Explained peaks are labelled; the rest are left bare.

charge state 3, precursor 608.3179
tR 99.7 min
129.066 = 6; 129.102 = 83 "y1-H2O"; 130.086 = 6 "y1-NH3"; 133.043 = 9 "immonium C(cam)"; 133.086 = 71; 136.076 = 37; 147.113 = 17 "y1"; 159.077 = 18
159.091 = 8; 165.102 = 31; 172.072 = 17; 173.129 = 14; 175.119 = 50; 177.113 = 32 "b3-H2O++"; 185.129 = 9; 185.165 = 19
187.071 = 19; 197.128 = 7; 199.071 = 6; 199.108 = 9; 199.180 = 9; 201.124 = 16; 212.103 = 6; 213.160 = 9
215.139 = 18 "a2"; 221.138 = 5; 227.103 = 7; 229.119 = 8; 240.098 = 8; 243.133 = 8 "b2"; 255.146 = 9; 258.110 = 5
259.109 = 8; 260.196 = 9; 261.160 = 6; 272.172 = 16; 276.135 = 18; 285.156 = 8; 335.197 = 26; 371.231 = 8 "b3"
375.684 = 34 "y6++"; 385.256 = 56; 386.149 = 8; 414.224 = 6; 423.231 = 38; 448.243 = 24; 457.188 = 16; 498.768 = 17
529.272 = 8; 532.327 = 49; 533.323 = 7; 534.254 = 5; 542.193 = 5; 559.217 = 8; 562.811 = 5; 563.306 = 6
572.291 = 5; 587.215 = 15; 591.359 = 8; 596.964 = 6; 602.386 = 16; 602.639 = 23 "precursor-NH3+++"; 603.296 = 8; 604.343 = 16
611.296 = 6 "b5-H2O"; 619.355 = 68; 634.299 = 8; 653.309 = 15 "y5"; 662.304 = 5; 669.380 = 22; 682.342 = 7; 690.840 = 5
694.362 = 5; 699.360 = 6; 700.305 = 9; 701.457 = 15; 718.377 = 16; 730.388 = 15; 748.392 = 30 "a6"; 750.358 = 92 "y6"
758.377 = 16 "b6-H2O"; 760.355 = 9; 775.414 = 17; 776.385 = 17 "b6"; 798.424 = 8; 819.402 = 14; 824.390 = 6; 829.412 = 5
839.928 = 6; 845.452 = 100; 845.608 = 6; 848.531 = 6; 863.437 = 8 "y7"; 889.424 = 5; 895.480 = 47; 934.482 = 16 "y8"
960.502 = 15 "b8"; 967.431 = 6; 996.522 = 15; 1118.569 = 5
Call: EIKEEFLALPC(cam)QAFK, 99%
Modifications: carbamidomethylation on C11 | Monoisotopic mass: 1821.9335 Da | Bonds covered: 8 of 14 | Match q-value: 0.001 | From protein: Tudor domain-containing protein (NEMVEDRAFT_v1g245679, A7SJJ0) | Position in protein: 2933-2947 | Measured neutral mass: 1821.932 Da | Residues whose order the peaks leave open: E1-I2, E4-F6, C11-F14

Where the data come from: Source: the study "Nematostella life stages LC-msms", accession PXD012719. Derived from Nematostella vectensis. The digesting enzyme was trypsin. The measurements used Q Exactive as the mass spectrometer and HCD for fragmentation.